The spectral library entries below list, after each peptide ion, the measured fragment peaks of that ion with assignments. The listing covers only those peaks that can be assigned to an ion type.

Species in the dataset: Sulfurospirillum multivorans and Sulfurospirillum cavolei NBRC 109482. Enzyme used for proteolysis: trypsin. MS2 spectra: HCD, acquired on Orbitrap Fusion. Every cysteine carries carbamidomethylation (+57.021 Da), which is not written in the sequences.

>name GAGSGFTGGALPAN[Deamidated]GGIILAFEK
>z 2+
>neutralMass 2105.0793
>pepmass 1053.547
m/z	RA	Ion
120.081	6	Imm-F
129.102	5	y1-H2O
147.113	4	y1
258.144	3	y2-H2O
276.155	5	y2
287.135	4	int. TGGA
298.212	3	int. ILA
306.145	2	int. GFT
423.224	13	y3
449.214	6	a6
459.199	11	b6-H2O
477.209	4	b6
494.261	15	y4
511.251	6	int. PAN[Deamidated]GGI
550.263	4	a7
560.247	12	b7-H2O
578.258	6	b7
607.346	16	y5
615.841	3	y12++
617.268	9	b8-H2O
635.278	3	b8
674.290	5	b9-H2O
692.300	3	b9
720.430	8	y6
735.343	4	a10
745.327	19	b10-H2O
763.338	10	b10
848.427	7	a11
858.411	23	b11-H2O
876.422	15	b11
890.536	4	y8
947.557	22	y9
1062.584	27	y10
1133.621	7	y11
1212.662	5	y12-H2O
1230.673	100	y12
1343.757	16	y13
1414.795	4	y14
1471.817	5	y15
1528.838	10	y16
1629.886	5	y17
Estimated confidence: 99%

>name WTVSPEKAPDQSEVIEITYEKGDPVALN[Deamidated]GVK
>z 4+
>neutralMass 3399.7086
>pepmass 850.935
m/z	RA	Ion
129.102	34	y1-H2O
136.076	10	Imm-Y
147.113	18	y1
159.092	97	Imm-W
227.103	17	int. PE
260.139	35	a2
270.124	64	b2-H2O
288.134	67	b2
303.203	47	y3
314.134	10	int. SPE
341.145	10	int. PDQ
355.198	34	int. PEK
369.192	44	b3-H2O
418.230	27	y4
426.235	26	int. PEKA
442.230	15	int. SPEK
456.225	12	b4-H2O
474.235	12	b4
531.314	10	y5
549.812	9	y11++
602.351	18	y6
695.865	10	y13++
728.342	11	b13++
746.390	29	y14++
798.473	70	y8
802.931	29	y15++
834.760	9	y23+++
867.453	38	y16++
882.436	11	b8-NH3
899.465	12	b8
901.137	14	y25+++
923.995	45	y17++
970.523	47	y10
973.530	21	y18++
974.031	30	y18++ M+1
976.502	50	y27+++
976.836	100	y27+++ M+1
1005.513	47	y28+++
1038.050	12	y19++
1038.541	33	y29+++
1072.218	21	y30+++
1081.569	19	y20++
1098.616	19	y11
1145.596	13	y21++
1227.661	13	y12
1251.636	67	y23++
1287.155	30	y24++
1390.724	15	y13
1491.772	14	y14
Estimated confidence: 99%